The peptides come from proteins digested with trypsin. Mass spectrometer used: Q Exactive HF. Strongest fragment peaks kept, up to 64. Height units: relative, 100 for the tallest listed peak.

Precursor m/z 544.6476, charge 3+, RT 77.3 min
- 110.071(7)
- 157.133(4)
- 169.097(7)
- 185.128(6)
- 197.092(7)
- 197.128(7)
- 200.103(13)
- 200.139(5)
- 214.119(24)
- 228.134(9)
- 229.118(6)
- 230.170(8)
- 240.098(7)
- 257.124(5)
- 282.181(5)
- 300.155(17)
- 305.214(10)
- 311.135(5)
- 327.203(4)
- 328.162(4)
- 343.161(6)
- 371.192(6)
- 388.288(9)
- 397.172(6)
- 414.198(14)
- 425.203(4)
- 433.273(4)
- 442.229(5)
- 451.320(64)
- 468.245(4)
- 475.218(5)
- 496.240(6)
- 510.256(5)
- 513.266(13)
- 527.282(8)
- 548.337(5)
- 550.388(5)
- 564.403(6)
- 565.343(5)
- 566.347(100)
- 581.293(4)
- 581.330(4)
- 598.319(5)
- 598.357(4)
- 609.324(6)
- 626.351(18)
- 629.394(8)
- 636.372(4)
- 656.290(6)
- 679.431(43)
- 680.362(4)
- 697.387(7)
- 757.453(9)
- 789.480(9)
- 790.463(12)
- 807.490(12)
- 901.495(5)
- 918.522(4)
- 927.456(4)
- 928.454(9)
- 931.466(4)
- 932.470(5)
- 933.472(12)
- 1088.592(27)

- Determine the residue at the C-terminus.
  Lysine, i.e. K.

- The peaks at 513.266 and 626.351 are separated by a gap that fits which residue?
  It works out to 113.085, which fits leucine or isoleucine (L/I) (residue mass 113.084).

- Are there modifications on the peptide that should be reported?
  Yes - a TMTpro tag on K12.

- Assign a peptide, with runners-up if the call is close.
  VNLDALAQQLDK[TMTpro]
How sure: 99%

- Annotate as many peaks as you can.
  y1: 451.320
y2: 566.347
y3: 679.431
y4: 807.490
b2: 214.119
b3: 327.203
b4: 442.229
b5: 513.266
b6: 626.351
b7: 697.387
y2-18: 548.337
y4-18: 789.480
y4-17: 790.463
y5-17: 918.522
b2-17: 197.092
b4-17: 425.203
b5-17: 496.240
b6-17: 609.324
b7-17: 680.362
a6: 598.357
int AL-28: 157.133
int AL: 185.128
int AQ: 200.103
int NL-28: 200.139
int NL: 228.134
int LD: 229.118
int QQ: 257.124
int LDA: 300.155
int AQQ: 328.162
int NLD: 343.161
int DALA: 371.192
int NLDA: 414.198
whole tag: 305.214

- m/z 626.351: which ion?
  That peak, m/z 626.351, is b6: the first 6 residues (VNLDAL), charge 1+.

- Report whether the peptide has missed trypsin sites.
  It has none.

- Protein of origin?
  sn-1-specific diacylglycerol lipase ABHD11 (Abhd11, A0A8I6AS56), residues 261 to 272 (not unique: other genes encoding it, 1).

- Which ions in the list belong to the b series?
  b2, b3, b4, b5, b6 and b7.